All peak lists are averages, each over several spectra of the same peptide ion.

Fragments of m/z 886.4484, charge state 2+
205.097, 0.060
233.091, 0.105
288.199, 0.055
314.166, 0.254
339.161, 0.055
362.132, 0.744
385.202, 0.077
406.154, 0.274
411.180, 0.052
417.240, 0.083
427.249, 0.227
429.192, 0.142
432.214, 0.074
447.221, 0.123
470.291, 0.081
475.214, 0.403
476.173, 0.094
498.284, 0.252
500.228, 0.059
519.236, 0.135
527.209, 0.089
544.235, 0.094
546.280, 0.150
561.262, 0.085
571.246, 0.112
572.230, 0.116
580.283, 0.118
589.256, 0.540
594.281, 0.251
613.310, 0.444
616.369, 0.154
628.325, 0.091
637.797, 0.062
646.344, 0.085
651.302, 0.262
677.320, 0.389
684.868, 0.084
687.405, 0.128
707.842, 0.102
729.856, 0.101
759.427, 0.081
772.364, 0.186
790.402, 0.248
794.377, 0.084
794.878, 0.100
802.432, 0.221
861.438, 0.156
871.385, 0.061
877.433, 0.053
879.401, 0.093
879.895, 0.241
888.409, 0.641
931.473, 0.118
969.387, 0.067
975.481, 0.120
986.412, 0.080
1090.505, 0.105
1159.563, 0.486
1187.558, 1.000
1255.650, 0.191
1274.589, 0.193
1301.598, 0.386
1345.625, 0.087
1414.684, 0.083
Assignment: AIELADPMEN(+0.98)AGASLIR, secure
Mods: deamidation on N10; Calculated monoisotopic mass: 1770.8822 Da; Explained intensity: 28%; Cleavages seen: 10 of 16
Peaks accounted for: 288.20 (y2); 314.17 (b3); 427.25 (b4); 429.19 (internal ELAD); 470.29 (a5); 498.28 (b5); 580.28 (y11²⁺); 613.31 (b6); 616.37 (y6); 637.80 (y12²⁺); 687.41 (y7); 729.86 (y14²⁺); 794.38 (y15²⁺); 794.88 (y15²⁺ iso1); 802.43 (y8); 877.43 (precursor-H2O²⁺); 931.47 (y9); 1159.56 (y11); 1274.59 (y12); 1345.63 (y13)

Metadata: The biological source of the sample is Zea mays. Precursors were fragmented using CID.